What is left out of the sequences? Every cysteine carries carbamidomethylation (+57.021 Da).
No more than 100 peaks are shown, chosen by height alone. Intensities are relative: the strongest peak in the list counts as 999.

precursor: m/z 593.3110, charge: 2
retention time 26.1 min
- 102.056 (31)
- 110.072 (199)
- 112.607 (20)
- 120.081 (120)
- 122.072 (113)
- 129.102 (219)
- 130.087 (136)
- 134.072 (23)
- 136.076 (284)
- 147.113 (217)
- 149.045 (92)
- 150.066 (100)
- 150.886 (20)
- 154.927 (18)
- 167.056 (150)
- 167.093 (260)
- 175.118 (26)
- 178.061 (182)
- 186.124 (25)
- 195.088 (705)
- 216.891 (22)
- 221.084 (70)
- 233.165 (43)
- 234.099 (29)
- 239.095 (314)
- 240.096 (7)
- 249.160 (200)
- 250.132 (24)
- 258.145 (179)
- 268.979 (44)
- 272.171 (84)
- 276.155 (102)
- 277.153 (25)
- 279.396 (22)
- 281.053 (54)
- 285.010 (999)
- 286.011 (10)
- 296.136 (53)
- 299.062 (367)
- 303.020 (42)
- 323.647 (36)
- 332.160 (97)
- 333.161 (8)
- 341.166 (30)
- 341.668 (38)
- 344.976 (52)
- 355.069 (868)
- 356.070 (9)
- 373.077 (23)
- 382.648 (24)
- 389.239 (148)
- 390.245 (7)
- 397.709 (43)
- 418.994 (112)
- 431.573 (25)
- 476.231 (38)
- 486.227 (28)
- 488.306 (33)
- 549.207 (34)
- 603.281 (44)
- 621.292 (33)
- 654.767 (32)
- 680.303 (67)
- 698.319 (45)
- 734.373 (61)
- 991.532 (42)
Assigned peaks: imm(E) at 102.056; imm(H) at 110.072; y1-H2O at 129.102; y1-NH3 at 130.087; y1 at 147.113; a2 at 167.093; b2 at 195.088; y2-H2O at 258.145; y2 at 276.155; b3 at 296.136; y3 at 389.239; y3 isotope at 390.245; y4 at 488.306; b7-H2O at 680.303; b7 at 698.319; y9 at 991.532
Possible identities:
1. GHTSDSIVLEK (99%)
Formula: C50H84N14O19 | Calculated monoisotopic mass: 1184.6037 Da | Explained intensity: 32% | Protein: Putative xanthine dehydrogenase accessory factor (FUT82_13425, A0A0B7GRS8) | Observed mass: 1184.607 Da | Residues whose order the peaks leave open: G1-H2, S4-I7

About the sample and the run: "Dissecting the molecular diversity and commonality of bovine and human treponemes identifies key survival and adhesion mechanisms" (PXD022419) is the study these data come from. Cell pellets lysed in SDS/DTT with heating and sonication, FASP digestion with trypsin, desalted; nanoLC on a 50 cm C18 column with a 90 min gradient; Q Exactive data-dependent top-10 HCD. Sample conditions: material: cell pellet. For digestion, trypsin was used. The instrument was Q Exactive.